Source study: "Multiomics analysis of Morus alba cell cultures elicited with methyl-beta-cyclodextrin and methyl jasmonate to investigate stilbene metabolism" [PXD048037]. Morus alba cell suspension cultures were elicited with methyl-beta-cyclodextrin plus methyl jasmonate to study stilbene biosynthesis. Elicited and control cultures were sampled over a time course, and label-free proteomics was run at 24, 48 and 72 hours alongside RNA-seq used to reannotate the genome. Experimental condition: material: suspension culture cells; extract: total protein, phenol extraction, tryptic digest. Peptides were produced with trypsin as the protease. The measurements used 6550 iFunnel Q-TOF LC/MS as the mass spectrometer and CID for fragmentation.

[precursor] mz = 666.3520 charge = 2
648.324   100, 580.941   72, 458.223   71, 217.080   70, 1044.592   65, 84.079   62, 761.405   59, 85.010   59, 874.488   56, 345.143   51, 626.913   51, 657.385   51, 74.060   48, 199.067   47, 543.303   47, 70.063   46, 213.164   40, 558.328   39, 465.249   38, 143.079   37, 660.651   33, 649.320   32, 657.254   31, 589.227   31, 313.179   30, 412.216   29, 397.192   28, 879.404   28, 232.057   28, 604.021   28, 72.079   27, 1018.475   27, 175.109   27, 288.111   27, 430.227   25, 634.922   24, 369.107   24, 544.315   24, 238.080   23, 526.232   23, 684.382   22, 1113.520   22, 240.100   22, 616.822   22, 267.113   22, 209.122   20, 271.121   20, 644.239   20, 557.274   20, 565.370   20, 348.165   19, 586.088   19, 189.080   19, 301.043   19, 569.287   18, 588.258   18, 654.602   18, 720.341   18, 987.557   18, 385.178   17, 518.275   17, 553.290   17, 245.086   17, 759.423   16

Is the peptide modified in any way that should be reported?
Yes. To report: deamidation on N2.

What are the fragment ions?
70.063 Imm-P
74.060 a1+
217.080 b2+
345.143 b4+
430.227 a5+
458.223 b5+
553.290 b6-H2O+
558.328 y11++
648.324 y6+
684.382 b7+
761.405 y7+
874.488 y8+
987.557 y9+
1044.592 y10+

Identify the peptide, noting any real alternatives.
TN[Deamidated]AGILLPESSTK 90%

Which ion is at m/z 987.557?
The ion at m/z 987.557 is y9+, corresponding to the last 9 residues (ILLPESSTK), charge 1+.

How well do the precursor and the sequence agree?
Against the calculated m/z of 666.3563, the error is -6.4 ppm.

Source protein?
Protein groES (L484_010016, W9QG08, Morus notabilis), residues 24 to 36.

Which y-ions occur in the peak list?
y6, y7, y8, y9, y10 and y11.